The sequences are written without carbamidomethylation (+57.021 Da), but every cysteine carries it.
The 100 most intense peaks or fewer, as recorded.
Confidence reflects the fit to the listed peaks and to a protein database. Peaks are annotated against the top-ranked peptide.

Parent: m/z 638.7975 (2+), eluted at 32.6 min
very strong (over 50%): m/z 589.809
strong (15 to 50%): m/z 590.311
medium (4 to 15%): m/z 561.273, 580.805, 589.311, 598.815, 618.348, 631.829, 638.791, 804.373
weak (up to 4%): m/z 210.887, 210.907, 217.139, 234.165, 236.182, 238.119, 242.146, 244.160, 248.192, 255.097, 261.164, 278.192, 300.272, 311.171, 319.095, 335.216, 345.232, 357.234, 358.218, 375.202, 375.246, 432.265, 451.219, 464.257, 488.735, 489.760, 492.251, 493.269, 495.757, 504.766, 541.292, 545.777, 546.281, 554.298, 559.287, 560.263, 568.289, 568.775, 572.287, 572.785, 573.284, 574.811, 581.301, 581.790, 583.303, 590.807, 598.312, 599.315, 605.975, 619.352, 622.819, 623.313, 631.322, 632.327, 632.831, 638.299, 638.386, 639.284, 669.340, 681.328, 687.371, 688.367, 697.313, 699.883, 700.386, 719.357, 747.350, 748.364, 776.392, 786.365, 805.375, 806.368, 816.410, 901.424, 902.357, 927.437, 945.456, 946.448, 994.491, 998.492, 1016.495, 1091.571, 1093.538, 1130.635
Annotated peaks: y2 +PR(+6) 278.192, y3 +P 375.246, y4 +G 432.265, y5 +W 618.348, b2 +AR(+6) 234.165, b4 +EE 492.251, b7 +S(ph)WG 902.357, y2-NH3 261.164, y3-H2O 357.234, y3-NH3 358.218, y6-H3PO4 687.371, y7-H3PO4 816.410, y8-H3PO4 945.456, y9-H3PO4++ 554.298, b2-NH3 217.139, b5-H3PO4 561.273, b6-H3PO4 747.350, b7-H3PO4 804.373, b8-H3PO4 901.424, b8-H3PO4++ 451.219, b9-H3PO4 998.492, a3 335.216, a4 464.257, parent-H3PO4++ 589.809, parent-H3PO4++ isotope 590.311, parent-H3PO4++ 2nd isotope 590.807, y5 isotope 619.352, b7-H3PO4 isotope 805.375
ID: AR(+6)EES(ph)WGPPR(+6), almost certain
PTMs: a heavy SILAC label on R2, phosphorylation on S5 and a heavy SILAC label on R10; Calculated mass: 1275.5800 Da; Mass error: +0.3 ppm; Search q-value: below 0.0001; Source protein: Eukaryotic translation initiation factor 3 subunit A (EIF3A, Q14152); Protein positions: 1184-1193; Organism: Homo sapiens; Precursor neutral mass: 1275.580 Da; Residues the ladder does not order: A1-R2, P9-R10

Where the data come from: Species of origin: Homo sapiens. Conditions of this sample: strain: Jurkat (CD22BBz CAR clone) co-incubated with NALM6; material: cells; time: 15 min co-incubation; extract: phosphopeptides (TiO2 and Fe-NTA enrichment); fraction: high pH fraction 5. Digestion enzyme: trypsin. Instrument: Q Exactive HF-X, HCD.